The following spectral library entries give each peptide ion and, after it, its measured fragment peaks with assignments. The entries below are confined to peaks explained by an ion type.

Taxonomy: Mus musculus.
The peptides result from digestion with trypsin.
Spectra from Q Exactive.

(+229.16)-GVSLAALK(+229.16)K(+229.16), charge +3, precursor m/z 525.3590
230.170	100	tag ion
287.192	8	b1
358.265	7	a2
376.276	46	y1
386.260	13	b2
494.850	5	y5++
551.393	5	y6++
586.379	10	b4
594.909	12	y7++
599.897	6	b8++
657.412	14	b5
700.455	5	a6
728.451	13	b6
841.533	4	b7
917.659	4	y4
988.686	5	y5
P(correct): 0.99

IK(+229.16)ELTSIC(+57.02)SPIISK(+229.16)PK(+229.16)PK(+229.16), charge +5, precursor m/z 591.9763
102.056	18	Imm-E
133.043	12	Imm-C(cam)
197.129	10	internal LT-H2O
215.140	11	internal LT
230.170	89	tag ion
300.700	11	b3++
376.277	33	y1
442.281	10	b6-H2O++
457.981	10	y6+++
464.323	30	y4++
471.352	28	b2
473.329	31	y2
487.311	14	internal K(+229.16)E
495.678	15	y7+++
565.721	100	y9+++
572.397	11	a3
594.733	51	y10+++
600.393	70	b3
642.958	11	y5++
648.076	92	y11+++
685.772	14	y12+++
686.466	31	y6++
713.475	15	b4
714.782	29	y13+++
743.012	23	y7++
748.464	29	y14+++
814.522	10	b5
848.079	60	y9++
891.592	21	y10++
927.640	20	y4
971.607	13	y11++
P(correct): 0.99

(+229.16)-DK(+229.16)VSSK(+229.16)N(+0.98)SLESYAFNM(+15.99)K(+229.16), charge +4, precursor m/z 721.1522
120.081	63	Imm-F
136.076	24	Imm-Y
230.170	85	tag ion
376.276	68	y1
459.313	28	y2-CH4SO
483.296	33	b7+++
523.308	22	y2
550.002	15	b9+++
573.360	42	y3-CH4SO
593.016	31	b10+++
622.027	47	b11+++
637.361	27	y3
676.377	51	b12+++
700.060	100	b13+++
705.151	72	precursor-CH4SO++++
705.402	96	precursor-CH4SO++++ M+1
715.431	23	b7-H2O++
716.655	18	precursor-H2O++++
716.900	25	precursor-NH3++++
717.149	32	precursor-NH3++++ M+1
717.403	26	precursor-NH3++++ M+2
724.444	15	b7++
749.080	21	b14+++
784.423	19	y4
787.097	12	b15+++
791.465	14	y5-CH4SO
923.532	19	b11-H2O++
932.544	21	b11++
1014.075	22	b12++
1049.579	30	b13++
1123.129	14	b14++
P(correct): 0.90